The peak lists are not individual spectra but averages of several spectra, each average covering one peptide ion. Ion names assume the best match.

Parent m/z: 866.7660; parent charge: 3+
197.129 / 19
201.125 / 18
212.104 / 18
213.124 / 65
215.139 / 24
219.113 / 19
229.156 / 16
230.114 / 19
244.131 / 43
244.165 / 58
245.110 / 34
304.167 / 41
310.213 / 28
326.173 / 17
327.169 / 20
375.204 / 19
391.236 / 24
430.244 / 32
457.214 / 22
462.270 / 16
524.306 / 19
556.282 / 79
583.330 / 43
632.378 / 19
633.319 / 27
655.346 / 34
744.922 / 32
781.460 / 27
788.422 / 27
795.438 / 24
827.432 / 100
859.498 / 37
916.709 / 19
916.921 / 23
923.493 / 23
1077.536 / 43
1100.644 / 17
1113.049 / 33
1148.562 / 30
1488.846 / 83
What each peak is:
244.17	y2 +PK
391.24	y3 +F
462.27	y4 +A
632.38	y6 +GI
795.44	y7 +Y
923.49	y8 +Q
230.11	b3 +TAG
212.10	b3-H2O
Best hit: TAGN[+0.9840]GQFKAVGDSLEAQQYGIAFPK
Assignment confidence: fairly confident, 90%
Calculated monoisotopic mass: 2597.2762 Da; Intensity explained: 16%; Backbone bonds with an ion: 7 of 24; Species: Escherichia coli; Residues whose order the peaks leave open: T1-G3, N4-Q17, G20-I21, P24-K25

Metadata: The sample derives from Escherichia coli. The fragments were produced by HCD.